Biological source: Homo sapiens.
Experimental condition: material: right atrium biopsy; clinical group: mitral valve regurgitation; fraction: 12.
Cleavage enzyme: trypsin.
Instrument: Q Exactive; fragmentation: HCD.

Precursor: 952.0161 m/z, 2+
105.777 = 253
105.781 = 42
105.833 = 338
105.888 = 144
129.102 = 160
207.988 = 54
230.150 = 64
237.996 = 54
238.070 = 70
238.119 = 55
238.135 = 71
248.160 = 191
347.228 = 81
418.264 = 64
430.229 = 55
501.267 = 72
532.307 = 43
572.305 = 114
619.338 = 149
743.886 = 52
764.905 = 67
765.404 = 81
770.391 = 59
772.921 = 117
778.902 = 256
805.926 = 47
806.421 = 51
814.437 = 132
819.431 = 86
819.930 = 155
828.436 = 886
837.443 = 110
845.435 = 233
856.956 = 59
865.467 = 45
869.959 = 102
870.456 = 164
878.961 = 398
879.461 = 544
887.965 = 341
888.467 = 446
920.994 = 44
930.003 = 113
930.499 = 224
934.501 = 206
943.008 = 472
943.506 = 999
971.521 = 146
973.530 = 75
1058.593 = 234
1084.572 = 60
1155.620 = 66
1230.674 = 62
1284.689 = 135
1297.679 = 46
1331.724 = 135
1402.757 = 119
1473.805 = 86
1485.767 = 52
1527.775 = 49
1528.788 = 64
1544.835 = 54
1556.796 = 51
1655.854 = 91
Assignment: KTEAAATTRKPESNAVTK (prob. 99%)
PTMs: none
Calculated mass: 1902.0171 Da
Share of listed intensity explained: 76%
Backbone bonds with an ion: 15 of 17
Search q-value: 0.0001
Measured neutral mass: 1902.018 Da
Stretches of unproven order: T8-R9, P11-E12
Fragment ions:
y2: 248.160
y3: 347.228
y4: 418.264
y5: 532.307
y6: 619.338
y8: 845.435
y9: 973.530
y11: 1230.674
y12: 1331.724
y13: 1402.757
y14: 1473.805
y15: 1544.835
y15^2: 772.921
y16^2: 837.443
y17^2: 887.965
b2: 230.150
b4: 430.229
b5: 501.267
b6: 572.305
b9: 930.499
b10: 1058.593
b12: 1284.689
b14: 1485.767
b15: 1556.796
b15^2: 778.902
b16: 1655.854
b16^2: 828.436
b17^2: 878.961
y1-H2O: 129.102
y17-NH3^2: 879.461
b15-NH3^2: 770.391
b16-H2O^2: 819.431
b16-NH3^2: 819.930
b17-H2O^2: 869.959
b17-NH3^2: 870.456
prec-H2O^2: 943.008
prec-NH3^2: 943.506
y17^2 M+1: 888.467